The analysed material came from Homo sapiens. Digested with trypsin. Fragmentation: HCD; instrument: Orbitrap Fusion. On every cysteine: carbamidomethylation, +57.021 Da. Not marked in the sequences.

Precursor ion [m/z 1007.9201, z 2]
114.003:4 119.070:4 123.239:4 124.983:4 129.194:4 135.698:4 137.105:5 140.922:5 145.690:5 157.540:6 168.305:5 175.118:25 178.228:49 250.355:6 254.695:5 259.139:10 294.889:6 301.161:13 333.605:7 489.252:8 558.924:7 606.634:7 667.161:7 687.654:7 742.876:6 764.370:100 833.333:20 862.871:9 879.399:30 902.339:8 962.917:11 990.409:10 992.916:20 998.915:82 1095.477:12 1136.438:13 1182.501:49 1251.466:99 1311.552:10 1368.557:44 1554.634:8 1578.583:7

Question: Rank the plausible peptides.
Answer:
1. GSRCWGESSEDCQSLTR | 0.99

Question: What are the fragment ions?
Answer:
  175.12 y1
  259.14 y2-NH3
  301.16 b3
  764.37 y6
  833.33 b7
  879.40 y7
  998.92 precursor-H2O(2+)
  1095.48 y9
  1136.44 b10
  1182.50 y10
  1251.47 b11
  1311.55 y11
  1368.56 y12
  1554.63 y13

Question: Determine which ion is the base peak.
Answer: The identity of the m/z 764.370 peak is y6: the last 6 residues (CQSLTR), charge 1+.

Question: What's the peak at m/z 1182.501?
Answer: The peak at m/z 1182.501 belongs to y10, i.e. the last 10 residues (SSEDCQSLTR), charge 1+.

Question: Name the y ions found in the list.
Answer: y1, y6, y7, y9, y10, y11, y12 and y13.

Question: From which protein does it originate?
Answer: Receptor tyrosine-protein kinase erbB-2 (ERBB2, P04626), residues 201 to 217.